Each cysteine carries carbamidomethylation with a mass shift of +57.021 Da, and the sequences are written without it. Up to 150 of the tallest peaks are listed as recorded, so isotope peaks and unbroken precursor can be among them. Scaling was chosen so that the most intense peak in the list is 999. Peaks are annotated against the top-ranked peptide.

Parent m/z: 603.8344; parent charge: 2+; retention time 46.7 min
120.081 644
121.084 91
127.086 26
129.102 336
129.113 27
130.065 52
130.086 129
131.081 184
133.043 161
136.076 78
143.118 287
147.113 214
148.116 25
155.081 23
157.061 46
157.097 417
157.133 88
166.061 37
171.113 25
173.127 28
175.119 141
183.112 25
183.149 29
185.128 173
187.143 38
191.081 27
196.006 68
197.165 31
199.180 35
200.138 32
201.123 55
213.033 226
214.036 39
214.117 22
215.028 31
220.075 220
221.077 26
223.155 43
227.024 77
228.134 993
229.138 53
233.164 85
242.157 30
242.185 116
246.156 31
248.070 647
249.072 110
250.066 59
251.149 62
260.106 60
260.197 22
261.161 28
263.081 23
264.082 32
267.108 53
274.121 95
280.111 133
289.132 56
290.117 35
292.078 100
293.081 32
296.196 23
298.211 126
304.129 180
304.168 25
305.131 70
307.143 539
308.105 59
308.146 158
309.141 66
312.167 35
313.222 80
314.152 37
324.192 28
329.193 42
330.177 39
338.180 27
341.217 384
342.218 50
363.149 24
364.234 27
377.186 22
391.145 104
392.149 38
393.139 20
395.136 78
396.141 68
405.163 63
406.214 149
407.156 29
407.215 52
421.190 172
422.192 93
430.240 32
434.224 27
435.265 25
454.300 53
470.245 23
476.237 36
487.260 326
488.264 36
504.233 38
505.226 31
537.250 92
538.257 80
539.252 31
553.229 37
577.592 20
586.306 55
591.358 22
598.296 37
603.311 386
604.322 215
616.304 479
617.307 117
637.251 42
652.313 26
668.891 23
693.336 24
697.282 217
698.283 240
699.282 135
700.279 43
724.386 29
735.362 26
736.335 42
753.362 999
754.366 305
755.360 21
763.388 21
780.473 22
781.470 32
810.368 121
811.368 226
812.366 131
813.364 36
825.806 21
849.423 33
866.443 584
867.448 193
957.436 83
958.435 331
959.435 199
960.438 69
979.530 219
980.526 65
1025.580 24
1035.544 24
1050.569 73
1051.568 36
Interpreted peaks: {"129.102": "a1", "129.113": "R immonium", "157.097": "b1", "175.119": "y1", "200.138": "a2", "228.134": "b2", "229.138": "b2 isotope", "298.211": "internal-ALL", "312.167": "y3-NH3", "313.222": "a3", "329.193": "y3", "341.217": "b3", "342.218": "b3 isotope", "364.234": "internal-LLH", "377.186": "y7 2+", "430.240": "y4", "454.300": "b4", "487.260": "y5", "488.264": "y5 isotope", "591.358": "b5", "598.296": "y6-H2O", "616.304": "y6", "617.307": "y6 isotope", "736.335": "y7-NH3", "753.362": "y7", "754.366": "y7 isotope", "849.423": "y8-NH3", "866.443": "y8", "867.448": "y8 isotope", "979.530": "y9", "980.526": "y9 isotope", "1050.569": "y10", "1051.568": "y10 isotope"}
Assignment: [Carbamyl]-LALLHEGTGPR
Chance of being right: 90%
Calculated mass: 1205.6517 Da | Intensity explained: 38% | Cleavages seen: 9 of 10 | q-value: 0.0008 | Taxon: Homo sapiens | Observed mass: 1205.654 Da

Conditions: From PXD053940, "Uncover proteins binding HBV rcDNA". Sample: Homo sapiens. Recorded for this sample: strain: HepG2-NTCP-K7; material: cell extract; time: 5 min; extract: streptavidin bead pull-down, urea elution. Proteins were subjected to digestion with trypsin. Run on Orbitrap Exploris 480, fragmented with HCD.